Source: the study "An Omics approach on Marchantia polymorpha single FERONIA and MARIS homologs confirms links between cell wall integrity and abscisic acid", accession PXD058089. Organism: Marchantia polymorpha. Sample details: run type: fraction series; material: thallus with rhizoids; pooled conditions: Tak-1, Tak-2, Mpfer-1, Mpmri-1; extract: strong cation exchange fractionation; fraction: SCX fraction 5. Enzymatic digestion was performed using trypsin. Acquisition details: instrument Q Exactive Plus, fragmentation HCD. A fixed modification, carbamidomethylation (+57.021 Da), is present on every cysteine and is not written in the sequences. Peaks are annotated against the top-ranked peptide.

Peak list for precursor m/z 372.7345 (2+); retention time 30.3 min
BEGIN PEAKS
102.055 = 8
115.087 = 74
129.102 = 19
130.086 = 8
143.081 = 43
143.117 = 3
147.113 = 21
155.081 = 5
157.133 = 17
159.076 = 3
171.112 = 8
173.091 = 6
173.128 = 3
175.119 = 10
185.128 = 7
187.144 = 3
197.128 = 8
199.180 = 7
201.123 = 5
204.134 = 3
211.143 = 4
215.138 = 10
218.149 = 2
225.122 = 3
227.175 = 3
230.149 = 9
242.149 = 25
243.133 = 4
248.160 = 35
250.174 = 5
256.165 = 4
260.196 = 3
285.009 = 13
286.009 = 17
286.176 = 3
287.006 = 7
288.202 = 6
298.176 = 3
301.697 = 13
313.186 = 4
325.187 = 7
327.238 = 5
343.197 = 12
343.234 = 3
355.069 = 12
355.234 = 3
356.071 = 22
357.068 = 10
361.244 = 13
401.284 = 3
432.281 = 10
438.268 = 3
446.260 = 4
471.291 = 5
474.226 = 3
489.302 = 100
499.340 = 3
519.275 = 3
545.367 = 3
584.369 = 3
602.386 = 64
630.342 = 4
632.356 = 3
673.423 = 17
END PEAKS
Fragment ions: {"147.113": "y1", "248.160": "y2", "361.244": "y3", "432.281": "y4", "489.302": "y5", "602.386": "y6", "301.697": "y6++", "673.423": "y7", "143.081": "b2", "256.165": "b3", "313.186": "b4", "129.102": "y1-H2O", "130.086": "y1-NH3", "230.149": "y2-H2O", "343.234": "y3-H2O", "471.291": "y5-H2O", "584.369": "y6-H2O", "115.087": "a2", "143.117": "internal IG-CO", "157.133": "internal AI-CO", "171.112": "internal IG", "185.128": "internal AI", "187.144": "internal LT-CO", "197.128": "internal LT-H2O", "215.138": "internal LT", "242.149": "internal AIG", "286.176": "internal ALT", "343.197": "internal GALT", "355.234": "internal IGAL"}
First choice: AAIGALTK 99%
Modifications: none; Molecular formula: C33H61N9O10; Precursor error: +0.4 ppm; Share of listed intensity explained: 73%; Precursor neutral mass: 743.454 Da; Order not fixed by the main ion series: none